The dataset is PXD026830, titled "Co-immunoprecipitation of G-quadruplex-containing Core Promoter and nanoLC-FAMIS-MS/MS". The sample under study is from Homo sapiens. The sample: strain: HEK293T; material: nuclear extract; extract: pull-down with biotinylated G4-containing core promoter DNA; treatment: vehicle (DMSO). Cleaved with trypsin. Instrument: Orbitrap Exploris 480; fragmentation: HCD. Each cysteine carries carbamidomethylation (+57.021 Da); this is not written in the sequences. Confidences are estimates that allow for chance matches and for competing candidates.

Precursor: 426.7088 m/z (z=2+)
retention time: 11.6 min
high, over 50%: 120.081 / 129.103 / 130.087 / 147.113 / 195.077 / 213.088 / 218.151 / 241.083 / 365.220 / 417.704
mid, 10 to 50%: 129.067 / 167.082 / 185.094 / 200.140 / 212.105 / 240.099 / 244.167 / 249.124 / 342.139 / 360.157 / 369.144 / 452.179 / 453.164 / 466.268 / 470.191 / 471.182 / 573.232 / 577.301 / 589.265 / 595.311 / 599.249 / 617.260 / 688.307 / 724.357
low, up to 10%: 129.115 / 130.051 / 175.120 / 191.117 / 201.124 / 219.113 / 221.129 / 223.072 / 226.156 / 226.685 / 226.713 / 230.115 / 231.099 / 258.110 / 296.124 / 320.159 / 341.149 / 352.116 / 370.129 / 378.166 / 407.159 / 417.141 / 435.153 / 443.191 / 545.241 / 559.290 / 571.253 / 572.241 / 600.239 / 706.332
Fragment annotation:
imm(F): 120.08
y1-H2O: 129.10
y1-NH3: 130.09
y1: 147.11
internal-FA-CO: 191.12
y2-H2O: 200.14
y2-NH3: 201.12
internal-ET-H2O: 213.09
y2: 218.15
internal-FA: 219.11
internal-TF-CO: 221.13
a2: 230.12
internal-ET: 231.10
b2-H2O: 240.10
b2-NH3: 241.08
internal-TF: 249.12
b2: 258.11
internal-TFA: 320.16
internal-ETF-H2O: 360.16
y3: 365.22
b3-H2O: 369.14
b3-NH3: 370.13
internal-ETF: 378.17
p-H2O++: 417.70
y4: 466.27
b4-H2O: 470.19
y5-H2O: 577.30
y5: 595.31
b5-H2O: 617.26
y6: 724.36
Proposed peptides:
1) QEETFAK (prob. 99%)
Modified residues: none
Calculated monoisotopic mass: 851.4025 Da
Intensity explained: 72%
Bond coverage: 6 of 6
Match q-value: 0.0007